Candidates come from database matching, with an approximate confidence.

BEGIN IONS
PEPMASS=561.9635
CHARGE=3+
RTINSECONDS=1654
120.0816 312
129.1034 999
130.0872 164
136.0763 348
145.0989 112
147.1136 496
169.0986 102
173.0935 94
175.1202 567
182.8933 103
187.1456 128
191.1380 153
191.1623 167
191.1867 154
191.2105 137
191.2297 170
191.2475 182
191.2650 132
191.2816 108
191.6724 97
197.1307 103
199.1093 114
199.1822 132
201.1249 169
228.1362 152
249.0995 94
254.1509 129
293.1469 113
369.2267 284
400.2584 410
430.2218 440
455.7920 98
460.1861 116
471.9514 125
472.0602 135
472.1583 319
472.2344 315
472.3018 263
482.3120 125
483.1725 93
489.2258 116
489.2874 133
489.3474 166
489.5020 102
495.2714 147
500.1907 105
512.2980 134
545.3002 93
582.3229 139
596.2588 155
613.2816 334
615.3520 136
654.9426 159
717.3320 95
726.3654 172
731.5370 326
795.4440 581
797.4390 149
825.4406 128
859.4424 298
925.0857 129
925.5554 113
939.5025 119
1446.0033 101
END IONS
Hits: {"QHSM[+15.9949]ILVPM[+15.9949]NTPGVK": "99%"}
Intensity explained: 40%
Bonds covered: 7 of 14
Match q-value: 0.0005
Protein match: Acyl-CoA dehydrogenase family member 11 (ACAD11, Q709F0)
Stretches of unproven order: Q1-M4, P8-M9, N10-T11, P12-V14
Assignments:
129.1034 → y1-H2O
130.0872 → y1-NH3
147.1136 → y1
249.0995 → b2-NH3
254.1509 → int(PGV)
400.2584 → y4
430.2218 → y8++
460.1861 → int(PM[+15.9949]NT)
483.1725 → b4-NH3
500.1907 → b4
596.2588 → b5-NH3
613.2816 → b5
615.3520 → y6
726.3654 → b6
795.4440 → y8-CH4SO
797.4390 → a7
825.4406 → b7
859.4424 → y8

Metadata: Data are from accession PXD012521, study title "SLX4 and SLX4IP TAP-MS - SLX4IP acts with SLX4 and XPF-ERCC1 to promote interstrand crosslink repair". Sample source (organism): Homo sapiens. Conditions of this sample: strain: HEK293T; material: cells; treatment: mitomycin C; dose: 100 ng/ml; time: 24 h; extract: tandem affinity purification (streptavidin and S-protein beads). The peptides result from digestion with trypsin. For these measurements the instrument was Q Exactive and fragmentation was done by HCD.